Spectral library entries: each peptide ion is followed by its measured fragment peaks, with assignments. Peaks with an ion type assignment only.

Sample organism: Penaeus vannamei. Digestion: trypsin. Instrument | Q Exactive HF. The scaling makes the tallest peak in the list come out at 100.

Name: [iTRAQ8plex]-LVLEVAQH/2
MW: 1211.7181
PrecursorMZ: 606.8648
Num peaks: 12
101.071 9 immonium Q
110.072 98 immonium H
156.077 100 y1
266.124 9 y2-18
267.108 20 y2-17
355.171 10 y3
418.294 40 b1
517.364 30 b2
630.448 14 b3
759.491 36 b4
858.556 17 b5
929.595 15 b6
Estimated probability: 0.99